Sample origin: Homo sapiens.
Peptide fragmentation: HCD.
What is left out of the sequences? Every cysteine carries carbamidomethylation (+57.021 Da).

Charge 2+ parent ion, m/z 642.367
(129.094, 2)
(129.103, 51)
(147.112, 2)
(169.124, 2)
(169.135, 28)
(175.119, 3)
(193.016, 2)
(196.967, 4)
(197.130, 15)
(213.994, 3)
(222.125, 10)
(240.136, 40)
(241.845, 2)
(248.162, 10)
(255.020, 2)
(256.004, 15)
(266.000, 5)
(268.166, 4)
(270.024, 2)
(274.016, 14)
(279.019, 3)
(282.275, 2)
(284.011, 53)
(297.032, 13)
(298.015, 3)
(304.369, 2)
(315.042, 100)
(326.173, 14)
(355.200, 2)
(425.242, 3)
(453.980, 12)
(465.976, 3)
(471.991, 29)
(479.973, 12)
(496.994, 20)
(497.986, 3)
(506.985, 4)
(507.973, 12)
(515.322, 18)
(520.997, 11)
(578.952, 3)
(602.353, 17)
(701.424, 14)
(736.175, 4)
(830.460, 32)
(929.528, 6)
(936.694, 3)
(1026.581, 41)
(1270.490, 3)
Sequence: EKPVEVSPAVTK - 99%
Mods: none
Molecular formula: C57H98N14O19
Calculated mass: 1282.7133 Da
Explained intensity: 39%
Protein match: Spartin (SPART, Q8N0X7)
Protein positions: 464-475
Organism: Homo sapiens
Measured neutral mass: 1282.719 Da
Stretches of unproven order: E1-K2, P8-V10
Labelled peaks:
  129.103 y1-H2O
  1026.581 y10
  240.136 b2-H2O
  830.460 y8
  515.322 y5
  602.353 y6
  326.173 int PVE
  701.424 y7
  248.162 y2
  929.528 y9
  268.166 int PAV
  425.242 int PVEV
  355.200 b3
  147.112 y1